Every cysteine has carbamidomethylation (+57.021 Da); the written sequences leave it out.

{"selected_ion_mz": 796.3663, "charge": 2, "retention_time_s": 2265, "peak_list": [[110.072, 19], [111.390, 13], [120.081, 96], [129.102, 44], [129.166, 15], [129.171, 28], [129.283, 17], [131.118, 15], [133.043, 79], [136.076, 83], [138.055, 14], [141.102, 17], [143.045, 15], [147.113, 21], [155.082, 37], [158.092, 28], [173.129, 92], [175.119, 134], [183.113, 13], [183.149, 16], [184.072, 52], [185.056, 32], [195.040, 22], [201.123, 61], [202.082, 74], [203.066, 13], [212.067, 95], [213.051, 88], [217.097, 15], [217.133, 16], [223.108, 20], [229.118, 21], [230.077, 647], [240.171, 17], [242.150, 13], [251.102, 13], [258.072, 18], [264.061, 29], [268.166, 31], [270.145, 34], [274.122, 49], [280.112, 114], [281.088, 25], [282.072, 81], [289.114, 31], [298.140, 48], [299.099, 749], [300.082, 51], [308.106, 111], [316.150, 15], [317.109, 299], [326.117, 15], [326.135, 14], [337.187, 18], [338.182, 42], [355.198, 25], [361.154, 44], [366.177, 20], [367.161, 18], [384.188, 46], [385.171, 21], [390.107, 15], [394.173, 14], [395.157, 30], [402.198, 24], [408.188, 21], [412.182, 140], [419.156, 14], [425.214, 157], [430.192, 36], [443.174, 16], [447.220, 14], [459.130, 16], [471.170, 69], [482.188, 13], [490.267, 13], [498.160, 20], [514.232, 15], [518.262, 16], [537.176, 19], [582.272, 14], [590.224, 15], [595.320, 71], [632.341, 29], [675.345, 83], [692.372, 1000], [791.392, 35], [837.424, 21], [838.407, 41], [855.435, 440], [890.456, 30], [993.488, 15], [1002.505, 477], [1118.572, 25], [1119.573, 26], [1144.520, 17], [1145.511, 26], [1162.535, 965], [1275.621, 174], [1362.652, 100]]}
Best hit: NDSICFYPGISYR [0.99]
Modified residues: only the fixed ones; Elemental formula: C71H102N18O22S; Calculated mass: 1590.7137 Da; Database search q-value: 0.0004; Source protein: Proposed homoserine kinase (Cthe_1292, A3DEZ5); Position in protein: 138-150; Organism: Acetivibrio thermocellus; Measured neutral mass: 1590.718 Da; Order not shown by the fragments: N1-D2, G9-I10
Ion assignments: y6 (692.372) | y9 (1162.535) | b3-18 (299.099) | b2 (230.077) | y8 (1002.505) | y7 (855.435) | b3 (317.109) | y10 (1275.621) | y3 (425.214) | b4-18 (412.182) | y1 (175.119) | internal CF-28 (280.112) | internal CF (308.106) | y11 (1362.652) | imm F (120.081) | b2-18 (212.067) | internal SI-28 (173.129) | b2-17 (213.051) | y6-17 (675.345) | imm Y (136.076) | imm C(cam) (133.043) | a2 (202.082) | y5 (595.320) | internal CFY (471.170) | internal SI (201.123) | b3-17 (300.082) | internal IC (274.122) | internal DSI-18 (298.140) | internal SIC (361.154) | y2 (338.182) | y7-17 (838.407) | internal PG (155.082) | b4 (430.192) | internal DS-18 (185.056) | a3 (289.114) | internal PGI (268.166) | y1-17 (158.092) | y9-17 (1145.511) | internal PGIS (355.198) | a4 (402.198) | y3-17 (408.188) | y7-18 (837.424) | internal SY-28 (223.108) | y9-18 (1144.520) | internal PGISY (518.262) | b5 (590.224) | internal DSI (316.150) | internal SI-18 (183.113) | internal DS (203.066) | internal SY (251.102)

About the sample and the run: Sample details: organism: SEM1b microbial consortium (Ruminiclostridium thermocellum, Coprothermobacter proteolyticus, Methanothermobacter thermautotrophicus and others); material: cells from culture; medium: spruce cellulose medium; time: 38 h. Protein digestion was performed with trypsin. The mass spectrometer used was Q Exactive, with HCD as the fragmentation method.